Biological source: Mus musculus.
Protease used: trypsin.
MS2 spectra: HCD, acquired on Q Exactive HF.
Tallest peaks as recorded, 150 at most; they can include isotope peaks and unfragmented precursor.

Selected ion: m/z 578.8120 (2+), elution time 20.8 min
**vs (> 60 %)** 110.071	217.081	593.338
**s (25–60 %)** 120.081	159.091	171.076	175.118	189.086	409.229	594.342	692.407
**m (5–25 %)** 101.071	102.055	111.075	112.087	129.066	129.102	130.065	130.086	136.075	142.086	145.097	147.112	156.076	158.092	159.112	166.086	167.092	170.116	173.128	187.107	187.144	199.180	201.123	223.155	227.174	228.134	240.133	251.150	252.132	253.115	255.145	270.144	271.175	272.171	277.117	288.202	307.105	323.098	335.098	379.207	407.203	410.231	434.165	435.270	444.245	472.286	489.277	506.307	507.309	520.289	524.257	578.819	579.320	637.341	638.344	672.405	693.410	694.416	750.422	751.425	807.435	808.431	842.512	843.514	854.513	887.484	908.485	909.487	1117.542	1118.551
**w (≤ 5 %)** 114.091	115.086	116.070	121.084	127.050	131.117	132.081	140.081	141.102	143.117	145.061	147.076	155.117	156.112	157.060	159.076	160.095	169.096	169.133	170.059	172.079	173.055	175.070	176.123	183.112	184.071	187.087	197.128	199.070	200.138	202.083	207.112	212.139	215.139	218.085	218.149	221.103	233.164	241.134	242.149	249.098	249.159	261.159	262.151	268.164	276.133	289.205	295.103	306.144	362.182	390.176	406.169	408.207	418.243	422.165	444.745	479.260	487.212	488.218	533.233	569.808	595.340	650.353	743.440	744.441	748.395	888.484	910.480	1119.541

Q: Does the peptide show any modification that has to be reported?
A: Yes, it bears formylation on the N-terminus.

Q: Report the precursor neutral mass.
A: 1155.609 Da, which is the difference m/z − 1.00728 multiplied by 2.

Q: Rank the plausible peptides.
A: [Formyl]-LQHLLDHPR (good)

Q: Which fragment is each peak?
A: y1 +R at 175.118, y2 +P at 272.171, y3 +H at 409.229, y4 +D at 524.257, y5 +L at 637.341, y6 +L at 750.422, y7 +H at 887.484, y7++ at 444.245, b1 +[Formyl]-L at 142.086, b2 +Q at 270.144, b3 +H at 407.203, b4 +L at 520.289, b6 +LD at 748.395, y1-NH3 at 158.092, y2-NH3 at 255.145, b2-H2O at 252.132, b2-NH3 at 253.115, b3-NH3 at 390.176, a1 at 114.091, a2 at 242.149, a3 at 379.207, parent-H2O++ at 569.808, HLLD internal at 479.260, imm. Q at 101.071, imm. H at 110.071, imm. R-NH3 at 112.087, imm. H isotope at 111.075, y1 isotope at 176.123, b3 isotope at 408.207, y3 isotope at 410.231, y7++ isotope at 444.745, y5 isotope at 638.344, y6 isotope at 751.425, y7 isotope at 888.484

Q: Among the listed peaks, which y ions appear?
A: y1, y2, y3, y4, y5, y6 and y7.

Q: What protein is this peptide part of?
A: NACHT, LRR and PYD domains-containing protein 3 (Nlrp3, Q8R4B8), residues 354 to 362.